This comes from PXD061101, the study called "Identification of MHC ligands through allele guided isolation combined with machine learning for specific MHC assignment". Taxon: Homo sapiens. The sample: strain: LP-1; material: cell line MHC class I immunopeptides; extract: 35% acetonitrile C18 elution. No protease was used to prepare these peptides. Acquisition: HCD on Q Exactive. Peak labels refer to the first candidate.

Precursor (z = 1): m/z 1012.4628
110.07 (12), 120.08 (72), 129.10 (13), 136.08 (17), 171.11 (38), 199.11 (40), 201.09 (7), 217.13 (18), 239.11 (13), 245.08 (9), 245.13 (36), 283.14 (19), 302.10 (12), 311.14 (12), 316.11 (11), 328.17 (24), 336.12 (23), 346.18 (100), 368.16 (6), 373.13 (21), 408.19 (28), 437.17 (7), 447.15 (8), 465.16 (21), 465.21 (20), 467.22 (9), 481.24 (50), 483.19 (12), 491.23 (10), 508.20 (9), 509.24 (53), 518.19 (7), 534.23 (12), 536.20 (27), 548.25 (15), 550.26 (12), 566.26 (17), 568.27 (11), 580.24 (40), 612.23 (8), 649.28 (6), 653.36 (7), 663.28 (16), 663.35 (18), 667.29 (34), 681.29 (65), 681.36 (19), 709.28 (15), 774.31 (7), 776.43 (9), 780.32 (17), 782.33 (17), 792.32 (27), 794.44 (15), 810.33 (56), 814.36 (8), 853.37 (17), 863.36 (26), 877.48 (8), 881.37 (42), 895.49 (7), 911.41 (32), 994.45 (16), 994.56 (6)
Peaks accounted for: y(6) (667.29) | y(7) +F (814.36) | y(8) +P (911.41) | b(2) +TP (199.11) | b(3) +F (346.18) | b(4) +Y (509.24) | b(5) +G (566.26) | b(6) +D (681.29) | b(7) +E (810.33) | b(8) +A (881.37) | y(6)-H2O (649.28) | b(4)-H2O (491.23) | b(5)-H2O (548.25) | b(6)-H2O (663.28) | b(7)-H2O (792.32) | b(8)-H2O (863.36) | a(2) (171.11) | a(4) (481.24) | a(7) (782.33) | a(8) (853.37) | parent-H2O (994.45) | internal-EA (201.09) | internal-PF-CO (217.13) | internal-DE (245.08) | internal-PF (245.13) | internal-FY-CO (283.14) | internal-GDE (302.10) | internal-FY (311.14) | internal-DEA (316.11) | internal-YGD (336.12) | internal-FYG (368.16) | internal-GDEA (373.13) | internal-PFY (408.19) | internal-YGDE (465.16) | internal-PFYG (465.21) | internal-FYGD (483.19) | internal-PFYGD (580.24) | internal-PFYGDE (709.28) | imm. F (120.08) | imm. Y (136.08)
ID: TPFYGDEAL
Est. probability: 0.99
PTMs: none; Monoisotopic mass: 1011.4549 Da; Cleavages seen: 8 of 8; Source protein: Transcription factor JunD (JUND, P17535); Residues: 3-11; Taxon: Homo sapiens